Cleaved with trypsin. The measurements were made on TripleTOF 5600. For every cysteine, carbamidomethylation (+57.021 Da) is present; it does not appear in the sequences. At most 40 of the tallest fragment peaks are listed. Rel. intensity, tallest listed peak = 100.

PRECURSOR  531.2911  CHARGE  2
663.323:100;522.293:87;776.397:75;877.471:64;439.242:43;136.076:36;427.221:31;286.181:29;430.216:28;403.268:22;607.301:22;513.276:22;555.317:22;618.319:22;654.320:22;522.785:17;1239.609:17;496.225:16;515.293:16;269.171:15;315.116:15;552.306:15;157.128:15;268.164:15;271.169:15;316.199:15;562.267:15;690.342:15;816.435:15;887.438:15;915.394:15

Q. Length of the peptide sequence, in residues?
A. 9 residues in total.

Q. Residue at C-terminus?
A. Arginine, written R.

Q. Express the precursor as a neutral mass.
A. (m/z − 1.00728) × 2 = 1060.568 Da.

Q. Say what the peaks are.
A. 562.267 (y4), 663.323 (y5 +T), 776.397 (y6 +L), 877.471 (y7 +T), 286.181 (b3 +ALT), 268.164 (b3-18), 522.293 (prec-18^2+), 522.785 (prec-17^2+)

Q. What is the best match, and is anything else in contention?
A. ALTLTCNLR
Est. probability: 0.95

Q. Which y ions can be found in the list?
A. y4, y5, y6 and y7.

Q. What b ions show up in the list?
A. b3.

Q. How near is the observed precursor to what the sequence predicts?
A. The deviation from the calculated m/z of 531.2922 is -2.1 ppm.